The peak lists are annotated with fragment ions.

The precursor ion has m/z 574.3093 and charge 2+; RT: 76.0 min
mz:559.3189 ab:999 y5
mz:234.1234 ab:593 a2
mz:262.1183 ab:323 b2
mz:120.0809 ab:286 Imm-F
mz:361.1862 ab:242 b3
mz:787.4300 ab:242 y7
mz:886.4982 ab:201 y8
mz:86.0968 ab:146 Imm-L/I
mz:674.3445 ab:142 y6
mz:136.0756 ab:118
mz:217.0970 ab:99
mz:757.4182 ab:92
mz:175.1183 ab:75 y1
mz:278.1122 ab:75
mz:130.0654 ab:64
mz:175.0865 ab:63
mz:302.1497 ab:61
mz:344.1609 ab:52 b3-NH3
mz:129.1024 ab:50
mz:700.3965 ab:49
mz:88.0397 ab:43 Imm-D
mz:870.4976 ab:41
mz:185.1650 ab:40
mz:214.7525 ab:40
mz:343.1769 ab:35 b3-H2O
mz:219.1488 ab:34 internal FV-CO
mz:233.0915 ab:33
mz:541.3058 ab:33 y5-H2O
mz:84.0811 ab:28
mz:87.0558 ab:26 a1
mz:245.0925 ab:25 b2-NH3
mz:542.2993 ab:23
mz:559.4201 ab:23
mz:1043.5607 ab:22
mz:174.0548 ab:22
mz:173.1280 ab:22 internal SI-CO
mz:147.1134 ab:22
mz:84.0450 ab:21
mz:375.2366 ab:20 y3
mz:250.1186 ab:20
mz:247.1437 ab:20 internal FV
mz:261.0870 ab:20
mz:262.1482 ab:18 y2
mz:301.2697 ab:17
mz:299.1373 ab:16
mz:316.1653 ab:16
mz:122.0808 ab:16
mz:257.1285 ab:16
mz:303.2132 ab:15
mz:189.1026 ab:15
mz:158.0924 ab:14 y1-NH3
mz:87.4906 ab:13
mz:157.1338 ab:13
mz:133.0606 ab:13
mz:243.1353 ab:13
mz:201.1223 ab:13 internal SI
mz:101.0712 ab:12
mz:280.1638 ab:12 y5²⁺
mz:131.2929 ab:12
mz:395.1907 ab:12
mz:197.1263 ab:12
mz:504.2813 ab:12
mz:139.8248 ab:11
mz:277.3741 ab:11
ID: NFVIDPSISR
Certainty: 99%
Mods: none; Molecular formula: C51H82N14O16; Calculated monoisotopic mass: 1146.6033 Da; Precursor error: +0.6 ppm; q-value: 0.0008; Observed mass: 1146.604 Da; Order not shown by the fragments: N1-F2, P6-S7

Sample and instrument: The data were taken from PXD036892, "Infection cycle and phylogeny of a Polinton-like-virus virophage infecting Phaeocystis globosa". The study isolates and characterises a virophage (PgVV-14T) that co-infects the alga Phaeocystis globosa together with the giant virus PgV-14T. Proteomics was done on purified viral particles, a virophage-only lysate, and infected versus control cells at early, middle and late infection (4, 6 and 8 h). Conditions of this sample: method: Q Exactive HF. Protein digestion was performed with trypsin. MS2 fragmentation method: HCD.